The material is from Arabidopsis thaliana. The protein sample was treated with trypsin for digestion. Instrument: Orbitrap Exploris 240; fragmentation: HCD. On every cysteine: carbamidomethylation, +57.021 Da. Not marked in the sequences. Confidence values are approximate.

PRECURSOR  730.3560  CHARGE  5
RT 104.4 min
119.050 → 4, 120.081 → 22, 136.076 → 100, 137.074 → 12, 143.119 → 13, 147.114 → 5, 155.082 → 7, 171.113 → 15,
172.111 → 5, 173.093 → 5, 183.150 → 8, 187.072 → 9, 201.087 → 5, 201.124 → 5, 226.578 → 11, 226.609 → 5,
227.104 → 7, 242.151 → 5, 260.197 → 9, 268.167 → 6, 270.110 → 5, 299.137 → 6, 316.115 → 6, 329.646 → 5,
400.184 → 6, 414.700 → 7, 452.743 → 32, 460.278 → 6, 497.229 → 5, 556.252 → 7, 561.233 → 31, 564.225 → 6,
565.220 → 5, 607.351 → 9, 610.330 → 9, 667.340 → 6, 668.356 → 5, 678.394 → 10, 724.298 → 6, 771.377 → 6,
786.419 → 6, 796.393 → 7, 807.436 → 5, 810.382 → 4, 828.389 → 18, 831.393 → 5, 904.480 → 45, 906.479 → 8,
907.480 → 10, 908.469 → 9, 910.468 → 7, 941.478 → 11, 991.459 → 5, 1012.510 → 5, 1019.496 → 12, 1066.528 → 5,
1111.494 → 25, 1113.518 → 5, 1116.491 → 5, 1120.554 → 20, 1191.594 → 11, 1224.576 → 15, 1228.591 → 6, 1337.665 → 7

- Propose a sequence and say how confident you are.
  VAGDGPLGESEDLLYPGGSFDPLGLATDPEAFAELK (very high, 99%)

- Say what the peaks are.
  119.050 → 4 ?, 120.081 → 22 Imm-F, 136.076 → 100 Imm-Y, 137.074 → 12 ?, 143.119 → 13 a2, 147.114 → 5 y1, 155.082 → 7 int. GP, 171.113 → 15 b2,
172.111 → 5 ?, 173.093 → 5 int. AT, 183.150 → 8 ?, 187.072 → 9 int. GE, 201.087 → 5 int. EA, 201.124 → 5 ?, 226.578 → 11 ?, 226.609 → 5 ?,
227.104 → 7 int. PE, 242.151 → 5 int. GLA, 260.197 → 9 y2, 268.167 → 6 int. GPL, 270.110 → 5 int. DGP, 299.137 → 6 int. PGGS, 316.115 → 6 ?, 329.646 → 5 ?,
400.184 → 6 b5, 414.700 → 7 ?, 452.743 → 32 y8(2+), 460.278 → 6 y4, 497.229 → 5 b6, 556.252 → 7 ?, 561.233 → 31 int. PGGSFD, 564.225 → 6 ?,
565.220 → 5 ?, 607.351 → 9 y5, 610.330 → 9 b7, 667.340 → 6 b8, 668.356 → 5 ?, 678.394 → 10 y6, 724.298 → 6 ?, 771.377 → 6 ?,
786.419 → 6 y15(2+), 796.393 → 7 b9, 807.436 → 5 y7, 810.382 → 4 ?, 828.389 → 18 ?, 831.393 → 5 ?, 904.480 → 45 y8, 906.479 → 8 ?,
907.480 → 10 ?, 908.469 → 9 y17-H2O(2+), 910.468 → 7 ?, 941.478 → 11 ?, 991.459 → 5 ?, 1012.510 → 5 ?, 1019.496 → 12 y9, 1066.528 → 5 y21(2+),
1111.494 → 25 ?, 1113.518 → 5 ?, 1116.491 → 5 ?, 1120.554 → 20 y10, 1191.594 → 11 y11, 1224.576 → 15 ?, 1228.591 → 6 ?, 1337.665 → 7 ?

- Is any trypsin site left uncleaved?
  There are none.

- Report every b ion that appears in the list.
  b2, b5, b6, b7, b8 and b9.

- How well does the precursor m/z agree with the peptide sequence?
  Calculated m/z 730.3586 implies an error of -3.6 ppm.

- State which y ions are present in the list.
  y1, y2, y4, y5, y6, y7, y8, y9, y10, y11, y15 and y21.